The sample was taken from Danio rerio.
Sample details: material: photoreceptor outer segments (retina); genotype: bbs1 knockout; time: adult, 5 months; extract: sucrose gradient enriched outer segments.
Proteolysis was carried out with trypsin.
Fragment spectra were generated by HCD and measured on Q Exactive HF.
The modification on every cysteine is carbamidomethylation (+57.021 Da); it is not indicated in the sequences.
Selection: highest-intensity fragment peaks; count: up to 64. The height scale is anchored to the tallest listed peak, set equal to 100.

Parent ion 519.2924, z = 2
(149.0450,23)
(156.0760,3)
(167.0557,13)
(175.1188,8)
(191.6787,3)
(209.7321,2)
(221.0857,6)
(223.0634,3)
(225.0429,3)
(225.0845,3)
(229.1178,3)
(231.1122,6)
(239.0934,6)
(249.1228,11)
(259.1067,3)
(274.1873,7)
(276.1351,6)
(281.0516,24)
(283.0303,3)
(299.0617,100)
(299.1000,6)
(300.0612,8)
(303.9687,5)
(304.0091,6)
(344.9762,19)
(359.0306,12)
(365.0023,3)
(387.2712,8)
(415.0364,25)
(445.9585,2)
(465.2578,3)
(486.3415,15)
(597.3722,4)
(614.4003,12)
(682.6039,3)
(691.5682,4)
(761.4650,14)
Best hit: EFFQVIVR [near certain, 99%]
Modifications: none; Calculated mass: 1036.5706 Da; Cleavages seen: 6 of 7; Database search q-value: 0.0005; Species: Danio rerio; Observed mass: 1036.570 Da; Stretches of unproven order: E1-F2
Identified fragments:
(149.0450,23) "none"
(156.0760,3) "none"
(167.0557,13) "none"
(175.1188,8) "y1"
(191.6787,3) "none"
(209.7321,2) "none"
(221.0857,6) "none"
(223.0634,3) "none"
(225.0429,3) "none"
(225.0845,3) "none"
(229.1178,3) "none"
(231.1122,6) "none"
(239.0934,6) "none"
(249.1228,11) "a2"
(259.1067,3) "b2-H2O"
(274.1873,7) "y2"
(276.1351,6) "none"
(281.0516,24) "none"
(283.0303,3) "none"
(299.0617,100) "none"
(299.1000,6) "none"
(300.0612,8) "none"
(303.9687,5) "none"
(304.0091,6) "none"
(344.9762,19) "none"
(359.0306,12) "none"
(365.0023,3) "none"
(387.2712,8) "y3"
(415.0364,25) "none"
(445.9585,2) "none"
(465.2578,3) "none"
(486.3415,15) "y4"
(597.3722,4) "y5-NH3"
(614.4003,12) "y5"
(682.6039,3) "none"
(691.5682,4) "none"
(761.4650,14) "y6"